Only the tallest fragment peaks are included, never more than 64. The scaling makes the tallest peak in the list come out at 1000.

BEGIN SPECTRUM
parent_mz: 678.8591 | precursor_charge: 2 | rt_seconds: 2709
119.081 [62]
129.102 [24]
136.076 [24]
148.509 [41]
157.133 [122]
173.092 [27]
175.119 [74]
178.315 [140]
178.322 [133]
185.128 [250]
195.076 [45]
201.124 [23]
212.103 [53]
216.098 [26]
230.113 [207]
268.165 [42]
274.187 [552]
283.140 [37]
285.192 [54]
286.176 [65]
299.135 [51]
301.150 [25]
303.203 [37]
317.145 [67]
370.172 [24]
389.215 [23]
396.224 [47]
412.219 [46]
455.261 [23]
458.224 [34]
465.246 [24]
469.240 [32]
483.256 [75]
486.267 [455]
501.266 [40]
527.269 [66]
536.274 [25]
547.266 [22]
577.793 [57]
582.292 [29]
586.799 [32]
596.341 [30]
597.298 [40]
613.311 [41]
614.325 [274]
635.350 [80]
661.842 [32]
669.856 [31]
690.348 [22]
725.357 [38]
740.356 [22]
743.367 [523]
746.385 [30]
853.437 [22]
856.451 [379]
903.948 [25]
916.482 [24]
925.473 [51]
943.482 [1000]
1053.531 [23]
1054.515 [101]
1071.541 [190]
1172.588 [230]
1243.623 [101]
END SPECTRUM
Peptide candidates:
* IATQSLEQPDVR - secure, 99%
Modified residues: none
Chemical formula: C57H97N17O21
Theoretical neutral mass: 1355.7045 Da
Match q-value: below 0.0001
Neutral mass: 1355.704 Da
Ion assignments: y8 (943.48); y2 (274.19); y6 (743.37); y4 (486.27); y7 (856.45); y5 (614.33); b2 (185.13); y10 (1172.59); int(TQ) (230.11); y9 (1071.54); a2 (157.13); y9-17 (1054.52); y11 (1243.62); b5-18 (483.26); y1 (175.12); int(TQS) (317.15); y9-18^2 (527.27); b3 (286.18); y10-18^2 (577.79); int(TQ-18) (212.10); y8-18 (925.47); int(TQS-18) (299.14); b4-18 (396.22); b3-18 (268.17); y11-18^2 (613.31); y5-17 (597.30); b5 (501.27); y6-18 (725.36); int(ATQ-18) (283.14); int(QSLE) (458.22); y4-17 (469.24); y10^2 (586.80); prec-18^2 (669.86); b6-18 (596.34); int(AT) (173.09); int(QS) (216.10); int(ATQ) (301.15); y9^2 (536.27); int(SL) (201.12); y3 (389.22); y9-18 (1053.53); b8-18 (853.44)

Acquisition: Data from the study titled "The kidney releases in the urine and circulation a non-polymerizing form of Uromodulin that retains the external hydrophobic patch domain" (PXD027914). Sample details: organism: Homo sapiens; method: Orbitrap Fusion Lumos, trypsin digest, EThcD. Proteins were cut into peptides with trypsin. The technique used to fragment the peptides was HCD.